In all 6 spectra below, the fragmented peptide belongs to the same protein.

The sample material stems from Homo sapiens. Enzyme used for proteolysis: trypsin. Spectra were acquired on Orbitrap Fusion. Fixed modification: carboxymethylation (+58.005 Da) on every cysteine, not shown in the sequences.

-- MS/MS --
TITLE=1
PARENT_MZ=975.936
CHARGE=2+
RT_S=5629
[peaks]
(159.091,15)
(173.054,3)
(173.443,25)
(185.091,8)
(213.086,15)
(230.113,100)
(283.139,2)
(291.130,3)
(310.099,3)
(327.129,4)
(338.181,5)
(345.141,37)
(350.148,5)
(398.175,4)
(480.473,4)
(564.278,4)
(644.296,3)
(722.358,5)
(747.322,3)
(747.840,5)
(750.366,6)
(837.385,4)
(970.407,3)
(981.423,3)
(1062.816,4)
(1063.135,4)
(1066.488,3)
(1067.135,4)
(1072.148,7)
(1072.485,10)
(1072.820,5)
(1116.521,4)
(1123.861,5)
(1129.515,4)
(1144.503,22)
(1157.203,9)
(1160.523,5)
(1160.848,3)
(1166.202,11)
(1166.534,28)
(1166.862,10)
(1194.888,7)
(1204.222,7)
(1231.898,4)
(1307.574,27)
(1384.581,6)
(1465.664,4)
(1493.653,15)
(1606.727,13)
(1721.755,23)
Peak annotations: y2 +PN 230.11, y3 +D 345.14, y5 +WI 644.30, b3 +LSH 338.18, b5 +PE 564.28, b6 +W 750.37, b7 +S 837.39, b10 +SGY 1144.50, b11 +Y 1307.57, b12 +W 1493.65, b12^2+ 747.32, b13 +I 1606.73, b14 +D 1721.76, y2-NH3 213.09, y3-H2O 327.13, a6 722.36, int YW 350.15, imm(W) 159.09
Rank 1: LSHPEWSSGYYWIDPN - high, 99%

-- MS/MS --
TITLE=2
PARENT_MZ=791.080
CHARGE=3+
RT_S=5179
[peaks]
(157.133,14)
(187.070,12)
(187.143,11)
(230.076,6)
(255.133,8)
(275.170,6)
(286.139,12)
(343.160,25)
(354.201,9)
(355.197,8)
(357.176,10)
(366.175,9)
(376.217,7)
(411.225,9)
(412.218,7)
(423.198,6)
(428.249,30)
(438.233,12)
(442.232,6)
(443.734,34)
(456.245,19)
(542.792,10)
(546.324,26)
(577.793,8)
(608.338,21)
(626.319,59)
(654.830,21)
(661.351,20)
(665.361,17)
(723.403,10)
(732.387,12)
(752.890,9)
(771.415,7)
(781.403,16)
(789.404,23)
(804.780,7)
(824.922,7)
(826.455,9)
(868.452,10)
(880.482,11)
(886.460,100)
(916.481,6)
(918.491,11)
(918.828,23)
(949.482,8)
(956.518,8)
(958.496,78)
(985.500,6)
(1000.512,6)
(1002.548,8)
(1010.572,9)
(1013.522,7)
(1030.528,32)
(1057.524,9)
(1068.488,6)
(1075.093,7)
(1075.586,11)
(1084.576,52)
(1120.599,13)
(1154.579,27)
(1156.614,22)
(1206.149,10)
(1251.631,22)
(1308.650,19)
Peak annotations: y3 +GAK 275.17, y4 +T 376.22, y6 +GL 546.32, y7 +N[Deamidated] 661.35, y8 +A 732.39, y9 +G 789.40, y10 +P 886.46, y10^2+ 443.73, y11 +N 1000.51, y12 +G 1057.52, y13 +P 1154.58, y13^2+ 577.79, y14 +P 1251.63, y14^2+ 626.32, y15 +G 1308.65, y15^2+ 654.83, y17^2+ +PV 752.89, y18^2+ +G 781.40, y19^2+ +S 824.92, y22^2+ +PGL 958.50, b2 +GE 187.07, b3 +V 286.14, b4 +G 343.16, b5 +L 456.25, b8 +PGL 723.40, b13 1120.60, y10-H2O 868.45, y22-H2O^2+ 949.48, y25-NH3^2+ 1084.58, b5-H2O 438.23, a5 428.25, int PGLS 355.20, int AN[Deamidated]GL 357.18, int PPGN 366.18, int PGLSG 412.22, int PGNPG 423.20
Rank 1: GEVGLPGLSGPVGPPGNPGAN[Deamidated]GLTGAK - high, 99%

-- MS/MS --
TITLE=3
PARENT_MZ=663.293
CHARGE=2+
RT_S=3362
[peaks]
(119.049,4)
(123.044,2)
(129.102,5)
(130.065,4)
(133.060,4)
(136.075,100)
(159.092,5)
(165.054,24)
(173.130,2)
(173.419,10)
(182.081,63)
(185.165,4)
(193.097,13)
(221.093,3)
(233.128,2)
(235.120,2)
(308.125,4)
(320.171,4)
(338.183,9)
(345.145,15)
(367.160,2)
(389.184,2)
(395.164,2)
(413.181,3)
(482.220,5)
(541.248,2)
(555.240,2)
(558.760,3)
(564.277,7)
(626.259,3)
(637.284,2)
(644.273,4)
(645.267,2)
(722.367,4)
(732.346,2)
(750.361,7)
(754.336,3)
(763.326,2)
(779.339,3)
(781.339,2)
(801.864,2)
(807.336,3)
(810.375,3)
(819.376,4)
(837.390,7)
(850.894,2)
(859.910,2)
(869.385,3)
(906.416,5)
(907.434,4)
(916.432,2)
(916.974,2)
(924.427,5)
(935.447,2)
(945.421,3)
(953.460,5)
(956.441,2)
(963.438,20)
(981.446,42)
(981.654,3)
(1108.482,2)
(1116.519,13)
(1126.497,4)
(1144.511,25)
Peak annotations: y1 +Y 182.08, y2 +Y 345.15, b3 +LSH 338.18, b5 +PE 564.28, b6 +W 750.36, b7 +S 837.39, b8 +S 924.43, b9 +G 981.45, b10 +Y 1144.51, b3-H2O 320.17, b6-H2O 732.35, b7-H2O 819.38, b8-H2O 906.42, b9-H2O 963.44, b9-H2O^2+ 482.22, b10-H2O 1126.50, a2 173.13, a6 722.37, a10 1116.52, int GY-CO 193.10, int GY 221.09, int HP 235.12, int SGY 308.13, int PEW 413.18, int PEWSSG 644.27, imm(Y) 136.08, imm(W) 159.09
Rank 1: LSHPEWSSGYY - high, 99%

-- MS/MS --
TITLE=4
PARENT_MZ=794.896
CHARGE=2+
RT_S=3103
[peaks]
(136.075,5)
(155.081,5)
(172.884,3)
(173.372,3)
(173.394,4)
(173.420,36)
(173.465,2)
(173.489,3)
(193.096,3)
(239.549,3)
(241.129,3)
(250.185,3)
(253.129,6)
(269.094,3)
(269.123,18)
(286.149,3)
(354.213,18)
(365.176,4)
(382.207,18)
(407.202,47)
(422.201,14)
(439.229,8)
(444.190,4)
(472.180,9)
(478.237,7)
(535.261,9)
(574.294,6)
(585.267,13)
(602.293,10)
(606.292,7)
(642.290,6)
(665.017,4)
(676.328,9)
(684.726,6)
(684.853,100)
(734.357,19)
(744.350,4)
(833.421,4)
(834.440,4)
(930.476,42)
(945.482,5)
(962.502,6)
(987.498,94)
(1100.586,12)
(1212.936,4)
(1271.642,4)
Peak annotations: y2 +PH 253.13, y4 +PG 407.20, y5 +A 478.24, y6 +G 535.26, y7 +A 606.29, y9 +GA 734.36, y10 +V 833.42, y11 +P 930.48, y12 +G 987.50, y13 +I 1100.59, y15 +GN 1271.64, y16^2+ +P 684.85, b6 602.29, b5-NH3 472.18, b6-NH3 585.27, b7-NH3 642.29, a2 193.10, a6 574.29, int PG 155.08, int PGN 269.12, int PGNI 382.21, int PGNIG 439.23, imm(Y) 136.08
Rank 1: GYPGNIGPVGAAGAPGPH - high, 99%

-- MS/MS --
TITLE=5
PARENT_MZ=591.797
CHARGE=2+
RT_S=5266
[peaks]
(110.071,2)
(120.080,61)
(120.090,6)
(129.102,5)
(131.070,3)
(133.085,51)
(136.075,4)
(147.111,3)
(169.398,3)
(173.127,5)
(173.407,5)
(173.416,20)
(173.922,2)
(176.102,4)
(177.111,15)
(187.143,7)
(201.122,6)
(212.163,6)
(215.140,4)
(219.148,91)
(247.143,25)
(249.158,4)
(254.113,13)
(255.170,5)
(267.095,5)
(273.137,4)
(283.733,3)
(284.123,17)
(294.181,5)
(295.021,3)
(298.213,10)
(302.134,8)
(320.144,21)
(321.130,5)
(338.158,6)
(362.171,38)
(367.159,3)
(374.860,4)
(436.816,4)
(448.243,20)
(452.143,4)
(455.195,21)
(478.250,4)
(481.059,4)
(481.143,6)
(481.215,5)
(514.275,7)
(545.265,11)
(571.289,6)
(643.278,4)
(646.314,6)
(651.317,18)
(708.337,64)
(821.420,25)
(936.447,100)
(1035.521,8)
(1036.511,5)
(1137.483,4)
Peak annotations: y1 +K 147.11, y2 +F 294.18, y3 +C 455.20, y5 +PV 651.32, y6 +G 708.34, y7 +I 821.42, y8 +D 936.45, y9 +V 1035.52, b2 +FV 247.14, b3 +D 362.17, y1-H2O 129.10, a2 219.15, imm(F) 120.08
Rank 1: FVDIGPVCFK - high, 99%

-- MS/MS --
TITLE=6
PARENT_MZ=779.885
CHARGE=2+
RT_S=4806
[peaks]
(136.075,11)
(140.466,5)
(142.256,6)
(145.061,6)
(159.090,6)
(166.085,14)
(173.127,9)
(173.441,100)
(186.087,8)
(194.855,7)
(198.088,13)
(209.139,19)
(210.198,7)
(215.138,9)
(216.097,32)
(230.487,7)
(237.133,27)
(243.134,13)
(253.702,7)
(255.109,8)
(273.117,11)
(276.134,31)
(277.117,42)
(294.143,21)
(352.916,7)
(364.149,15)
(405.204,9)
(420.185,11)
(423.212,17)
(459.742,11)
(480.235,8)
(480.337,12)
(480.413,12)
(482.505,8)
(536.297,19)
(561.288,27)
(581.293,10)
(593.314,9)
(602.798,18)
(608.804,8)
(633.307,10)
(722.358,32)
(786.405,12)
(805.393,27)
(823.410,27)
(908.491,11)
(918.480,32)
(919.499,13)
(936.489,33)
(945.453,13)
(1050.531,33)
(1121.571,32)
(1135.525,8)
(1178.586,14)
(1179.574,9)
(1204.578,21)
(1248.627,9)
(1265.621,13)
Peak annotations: y1 +F 166.09, y2 +Q 294.14, b2 +HV 237.13, b3 +W 423.21, b4 +L 536.30, b5 +G 593.31, b6 +E 722.36, b7 +T 823.41, b8 +I 936.49, b9 +N 1050.53, b10 +A 1121.57, b10^2+ 561.29, b11 +G 1178.59, b12 +S 1265.62, y2-H2O 276.13, y2-NH3 277.12, y3-NH3 364.15, y4-H2O 420.19, b3-H2O 405.20, b7-H2O 805.39, b8-H2O 918.48, b8-H2O^2+ 459.74, a2 209.14, a8 908.49, int GS 145.06, int NA 186.09, int SQ-H2O 198.09, int TI 215.14, int SQ 216.10, int GSQ-H2O 255.11, int GSQ 273.12, imm(W) 159.09
Rank 1: HVWLGETINAGSQF - high, 99%

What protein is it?
Collagen alpha-2(I) chain (COL1A2, P08123).

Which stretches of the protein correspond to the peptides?
GEVGLPGLSGPVGPPGNPGANGLTGAK (283-309), GYPGNIGPVGAAGAPGPH (949-966), LSHPEWSSGYY (1168-1178), LSHPEWSSGYYWIDPN (1168-1183), HVWLGETINAGSQF (1225-1238), FVDIGPVCFK (1357-1366).

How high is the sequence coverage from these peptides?
85 of 1366 residues, which is 6%.